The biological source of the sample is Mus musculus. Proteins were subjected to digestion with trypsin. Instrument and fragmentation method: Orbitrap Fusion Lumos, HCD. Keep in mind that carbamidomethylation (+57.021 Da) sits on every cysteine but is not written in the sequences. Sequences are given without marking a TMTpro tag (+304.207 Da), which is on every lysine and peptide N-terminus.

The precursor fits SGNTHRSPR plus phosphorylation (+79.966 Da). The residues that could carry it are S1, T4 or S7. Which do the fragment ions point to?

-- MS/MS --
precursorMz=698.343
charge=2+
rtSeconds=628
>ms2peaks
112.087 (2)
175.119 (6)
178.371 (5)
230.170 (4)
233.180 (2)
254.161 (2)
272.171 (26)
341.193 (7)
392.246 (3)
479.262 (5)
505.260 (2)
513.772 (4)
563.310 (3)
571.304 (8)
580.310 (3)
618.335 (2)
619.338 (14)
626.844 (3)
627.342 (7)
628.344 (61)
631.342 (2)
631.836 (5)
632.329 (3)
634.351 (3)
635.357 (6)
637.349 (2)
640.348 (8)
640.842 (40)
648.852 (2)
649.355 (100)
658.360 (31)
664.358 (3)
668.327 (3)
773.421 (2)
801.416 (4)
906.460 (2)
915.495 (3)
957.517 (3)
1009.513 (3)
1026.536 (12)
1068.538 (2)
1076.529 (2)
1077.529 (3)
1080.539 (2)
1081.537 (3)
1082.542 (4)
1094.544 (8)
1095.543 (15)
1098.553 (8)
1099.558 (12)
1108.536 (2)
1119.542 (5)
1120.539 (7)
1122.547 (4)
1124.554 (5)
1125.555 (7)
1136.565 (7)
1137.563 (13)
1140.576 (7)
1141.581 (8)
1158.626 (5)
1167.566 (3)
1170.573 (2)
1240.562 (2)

b6++ at 479.262, b5 at 801.416 and b6 at 957.517 will fit S7 but will not fit T4. Evidence: b6++ at 479.262, b5 at 801.416 and b6 at 957.517. Fits S7. Does not fit S1. The modification is on S7: SGNTHRS[Phospho]PR.

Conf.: almost certain, 99%
Peak identities:
ion	m/z
Imm-R-NH3	112.09
y1	175.12
y2-H2O	254.16
y2	272.17
y3-H3PO4	341.19
b1	392.25
b6++	479.26
b7-H3PO4++	513.77
b3	563.31
y5-H3PO4	634.35
p-H3PO4++	649.36
b4	664.36
a5	773.42
b5	801.42
y8-H3PO4	906.46
b6	957.52
b7-H3PO4	1026.54